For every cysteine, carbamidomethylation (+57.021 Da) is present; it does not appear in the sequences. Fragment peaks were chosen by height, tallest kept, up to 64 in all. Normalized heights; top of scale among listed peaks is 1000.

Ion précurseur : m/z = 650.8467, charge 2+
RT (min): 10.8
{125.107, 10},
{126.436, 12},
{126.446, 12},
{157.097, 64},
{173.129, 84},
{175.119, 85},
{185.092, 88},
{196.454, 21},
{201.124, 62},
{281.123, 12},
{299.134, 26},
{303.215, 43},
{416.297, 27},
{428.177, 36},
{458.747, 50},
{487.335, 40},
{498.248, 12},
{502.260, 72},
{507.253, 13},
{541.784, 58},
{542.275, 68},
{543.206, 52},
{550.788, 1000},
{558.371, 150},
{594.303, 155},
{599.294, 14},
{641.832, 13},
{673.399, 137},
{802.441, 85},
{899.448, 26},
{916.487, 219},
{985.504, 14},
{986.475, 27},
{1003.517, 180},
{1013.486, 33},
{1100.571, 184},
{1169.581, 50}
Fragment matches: 175.119 y1 +R; 303.215 y2 +K; 416.297 y3 +I; 487.335 y4 +A; 558.371 y5 +A; 673.399 y6 +D; 802.441 y7 +E; 916.487 y8 +N; 458.747 y8^2; 1003.517 y9 +S; 502.260 y9^2; 1100.571 y10 +P; 550.788 y10^2; 594.303 y11^2 +S; 201.124 b2 +LS; 985.504 y9-H2O; 541.784 y10-H2O^2; 542.275 y10-NH3^2; 1169.581 y11-H2O; 173.129 a2; 157.097 internal SP-CO; 185.092 internal SP; 281.123 internal PSN-H2O; 299.134 internal PSN; 428.177 internal PSNE; 543.206 internal PSNED
Best hit: LSPSNEDAAIKR - high, 99%
Mods: none
Elemental formula: C54H93N17O20
Theoretical neutral mass: 1299.6783 Da
Error: +0.4 ppm
Matched intensity: 94%
Taxon: Sordaria macrospora
Measured neutral mass: 1299.679 Da

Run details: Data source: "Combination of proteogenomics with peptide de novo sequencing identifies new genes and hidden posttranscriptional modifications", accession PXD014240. Sample origin: Sordaria macrospora. The proteins had been digested by trypsin.